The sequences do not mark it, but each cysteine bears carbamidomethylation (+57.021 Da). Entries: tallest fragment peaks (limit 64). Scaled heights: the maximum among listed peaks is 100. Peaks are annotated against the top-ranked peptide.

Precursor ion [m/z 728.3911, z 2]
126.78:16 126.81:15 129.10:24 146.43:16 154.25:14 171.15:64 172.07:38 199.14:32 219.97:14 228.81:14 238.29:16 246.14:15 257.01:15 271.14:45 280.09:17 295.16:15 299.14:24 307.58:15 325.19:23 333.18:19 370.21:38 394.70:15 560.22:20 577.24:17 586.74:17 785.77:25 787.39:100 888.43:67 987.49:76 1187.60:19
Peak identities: {"y3 +GEK": 333.18, "y5 +DE": 577.24, "y7 +PL": 787.39, "y8 +T": 888.43, "y9 +V": 987.49, "b2 +VV": 199.14, "b4 +NG": 370.21, "y1-H2O": 129.10, "y5-NH3": 560.22, "a2": 171.15, "int. NG": 172.07, "int. VNG": 271.14}
Peptide: VVNGVVTPLDEGEK
Chance of being right: 99%
Lower-ranked matches: none close
Modified residues: none
Molecular formula: C63H106N16O23
Calculated mass: 1454.7617 Da
Backbone bonds with an ion: 7 of 13
Protein match: Clustered mitochondria protein homolog (si:ch211-166a6.5, A0A671VX12)
Organism: Sparus aurata
Precursor neutral mass: 1454.768 Da
Residues the ladder does not order: N3-G4, P8-L9, D10-E11, G12-K14

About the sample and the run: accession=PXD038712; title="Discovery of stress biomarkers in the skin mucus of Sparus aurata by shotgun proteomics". The sample comes from Sparus aurata. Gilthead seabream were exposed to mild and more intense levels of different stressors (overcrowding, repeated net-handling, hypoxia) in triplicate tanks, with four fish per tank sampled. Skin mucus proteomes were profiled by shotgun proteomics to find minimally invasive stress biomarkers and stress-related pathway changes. The sample: material: skin mucus; treatment: hypoxia. Digestion enzyme: trypsin. What were the spectra measured on? Q Exactive.